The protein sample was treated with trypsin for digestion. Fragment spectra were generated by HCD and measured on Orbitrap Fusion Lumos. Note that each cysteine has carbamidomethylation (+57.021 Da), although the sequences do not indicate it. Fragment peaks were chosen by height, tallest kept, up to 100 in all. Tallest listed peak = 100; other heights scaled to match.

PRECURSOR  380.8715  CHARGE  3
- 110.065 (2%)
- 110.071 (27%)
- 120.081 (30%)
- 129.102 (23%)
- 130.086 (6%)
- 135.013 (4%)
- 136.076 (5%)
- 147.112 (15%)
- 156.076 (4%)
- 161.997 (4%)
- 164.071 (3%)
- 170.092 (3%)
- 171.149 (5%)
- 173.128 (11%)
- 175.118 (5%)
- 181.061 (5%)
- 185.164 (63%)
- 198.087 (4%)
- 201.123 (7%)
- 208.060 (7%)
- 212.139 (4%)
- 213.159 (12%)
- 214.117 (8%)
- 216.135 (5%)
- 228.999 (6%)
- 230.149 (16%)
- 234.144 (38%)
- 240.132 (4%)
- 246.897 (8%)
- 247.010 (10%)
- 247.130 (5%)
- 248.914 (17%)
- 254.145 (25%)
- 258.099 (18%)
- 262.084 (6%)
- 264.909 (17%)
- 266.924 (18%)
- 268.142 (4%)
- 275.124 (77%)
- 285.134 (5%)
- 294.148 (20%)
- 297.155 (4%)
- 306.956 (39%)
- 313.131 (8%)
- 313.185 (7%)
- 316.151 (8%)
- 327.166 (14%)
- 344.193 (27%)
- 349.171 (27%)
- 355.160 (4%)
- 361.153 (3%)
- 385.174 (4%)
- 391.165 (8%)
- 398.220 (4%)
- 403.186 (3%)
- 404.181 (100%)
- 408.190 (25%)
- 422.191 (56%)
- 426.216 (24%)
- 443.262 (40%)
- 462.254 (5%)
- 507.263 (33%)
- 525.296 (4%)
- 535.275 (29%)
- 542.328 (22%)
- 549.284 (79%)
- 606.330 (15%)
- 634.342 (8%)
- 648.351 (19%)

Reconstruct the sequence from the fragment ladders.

The precursor is at m/z 380.8715, its charge is 3+, and its neutral mass is 1139.593 Da.

y series | from C-terminus | start H2O + H+ (19.018):
y1 147.112: +128.094 = K
y2 294.148: +147.036 = M(+15.99)
y3 408.190: +114.042 = N
y4 507.263: +99.073 = V
y5 606.330: +99.067 = V
Taking the last y ion from MH+ leaves 534.27 = an unassigned stretch

b ions in order from the N-terminus, measured from a proton (1.007):
b2 275.124: +274.117 = a gap consistent with H + H
b3 422.191: +147.067 = F
b4 535.275: +113.084 = L/I
b5 634.342: +99.067 = V

Putting the steps together: {274.117}FLVVNM[+15.9949]K. This is not a full sequence. Any L could be I.

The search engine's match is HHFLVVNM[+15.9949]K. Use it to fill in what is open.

HH weighs 274.118, for the gap of 274.117.
Its calculated mass is 1139.591 Da, and the precursor gives 1139.593.

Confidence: firm, 99%
Matched peaks: 147.11 [y1], 294.15 [y2], 408.19 [y3], 507.26 [y4], 606.33 [y5], 275.12 [b2], 422.19 [b3], 535.28 [b4], 268.14 [b4 2+], 634.34 [b5], 129.10 [y1-H2O], 130.09 [y1-NH3], 230.15 [y2-CH4SO], 344.19 [y3-CH4SO], 391.17 [y3-NH3], 443.26 [y4-CH4SO], 542.33 [y5-CH4SO], 404.18 [b3-H2O], 247.13 [a2], 313.19 [internal VVN], 361.15 [internal VNM[+15.9949]], 398.22 [internal HFL], 110.07 [imm. H], 120.08 [imm. F]